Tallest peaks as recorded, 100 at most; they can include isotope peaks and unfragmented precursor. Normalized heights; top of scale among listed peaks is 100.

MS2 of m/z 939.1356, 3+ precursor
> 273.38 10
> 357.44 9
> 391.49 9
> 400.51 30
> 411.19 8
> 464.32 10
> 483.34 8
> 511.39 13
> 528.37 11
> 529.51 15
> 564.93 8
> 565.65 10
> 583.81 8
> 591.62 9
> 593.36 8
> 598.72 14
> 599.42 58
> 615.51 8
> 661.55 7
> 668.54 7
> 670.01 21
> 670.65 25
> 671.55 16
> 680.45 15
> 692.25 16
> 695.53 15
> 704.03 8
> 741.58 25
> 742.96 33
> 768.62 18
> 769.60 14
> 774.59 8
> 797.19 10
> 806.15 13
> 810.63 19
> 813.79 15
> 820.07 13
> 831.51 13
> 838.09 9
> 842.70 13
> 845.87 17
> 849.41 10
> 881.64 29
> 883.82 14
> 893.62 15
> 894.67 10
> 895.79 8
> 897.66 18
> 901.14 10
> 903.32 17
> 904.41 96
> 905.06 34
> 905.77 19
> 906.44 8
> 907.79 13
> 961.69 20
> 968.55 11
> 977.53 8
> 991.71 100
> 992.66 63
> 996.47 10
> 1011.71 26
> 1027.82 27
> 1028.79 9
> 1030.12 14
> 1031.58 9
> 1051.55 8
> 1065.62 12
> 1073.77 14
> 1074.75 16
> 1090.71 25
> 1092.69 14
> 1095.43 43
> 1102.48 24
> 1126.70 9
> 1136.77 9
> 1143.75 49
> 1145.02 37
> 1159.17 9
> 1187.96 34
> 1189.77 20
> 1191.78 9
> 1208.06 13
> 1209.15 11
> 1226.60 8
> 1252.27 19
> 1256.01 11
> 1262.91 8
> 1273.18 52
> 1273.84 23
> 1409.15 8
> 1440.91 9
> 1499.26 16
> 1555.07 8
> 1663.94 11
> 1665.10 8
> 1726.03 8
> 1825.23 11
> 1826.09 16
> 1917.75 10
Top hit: LTSPPTANVFDPAGAGGATVSYAAAQQPR (very high)
Calculated mass: 2814.3937 Da | Mass error: -3.1 ppm | Share of listed intensity explained: 39% | Bonds covered: 12 of 28 | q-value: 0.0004 | Taxon: Drosophila melanogaster | Precursor neutral mass: 2814.385 Da | Residues whose order the peaks leave open: L1-A7, N8-V9, F10-D11, P12-G17, S21-Y22, Q27-R29
Fragment assignments:
400.51	y3
511.39	y4-NH3
528.37	y4
599.42	y5
668.54	b7
670.65	y6
741.58	y7
768.62	b17-H2O++
881.64	b9
904.41	y8 or b20-H2O++
991.71	y9
992.66	y9 M+1
1011.71	b10-NH3
1073.77	b23++ or y10-NH3
1074.75	y22++
1090.71	y10
1126.70	b11-NH3
1143.75	b11
1145.02	b25++
1191.78	y11
1262.91	y12
1726.03	b19
1825.23	b20

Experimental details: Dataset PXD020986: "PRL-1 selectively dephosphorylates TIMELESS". The sample comes from Drosophila melanogaster. The sample: strain: S2; material: cells, immunoprecipitated gel band. The sample was digested using trypsin. Setup: LTQ Orbitrap Elite, CID. Fragments were measured at unit resolution, so match them within 0.5 m/z.